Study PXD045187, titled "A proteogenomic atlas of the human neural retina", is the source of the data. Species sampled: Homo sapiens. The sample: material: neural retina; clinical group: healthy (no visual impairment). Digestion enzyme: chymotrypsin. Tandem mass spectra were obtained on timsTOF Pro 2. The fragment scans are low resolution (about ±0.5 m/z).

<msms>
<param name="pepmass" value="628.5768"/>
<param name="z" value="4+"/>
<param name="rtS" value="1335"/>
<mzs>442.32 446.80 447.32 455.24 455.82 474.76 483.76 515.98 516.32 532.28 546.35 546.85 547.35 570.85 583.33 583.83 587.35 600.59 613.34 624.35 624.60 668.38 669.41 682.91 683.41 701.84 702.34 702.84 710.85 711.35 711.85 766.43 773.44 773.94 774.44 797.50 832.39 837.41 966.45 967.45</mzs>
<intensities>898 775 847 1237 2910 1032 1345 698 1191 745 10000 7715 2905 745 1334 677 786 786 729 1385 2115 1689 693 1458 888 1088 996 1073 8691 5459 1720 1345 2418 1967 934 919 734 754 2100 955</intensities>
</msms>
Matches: {"NTDKKSYEPLEDPGVKSVTKIY": "90%"}
PTMs: none
Chemical formula: C112H179N27O38
Mass error: -4.9 ppm
Explained intensity: 43%
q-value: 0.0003
From protein: Transaldolase (TALDO1, P37837)
Residues: 200-221
Taxon: Homo sapiens
Observed mass: 2510.278 Da
Peptide ends: one end was not made by the enzyme
Order taken from the database: N1-K5, Y7-E8, E11-D12, P13-Y22
Fragment annotation:
  546.35 y10++
  668.38 y12++
  773.44 y14++
  515.98 y14+++
  613.34 y16+++
  587.35 b5
  966.45 b8
  532.28 b9++
  710.85 b12++
  701.84 b12-H2O++
  483.76 b8++ or y13+++
  624.35 prec-H2O++++
  967.45 b8 M+1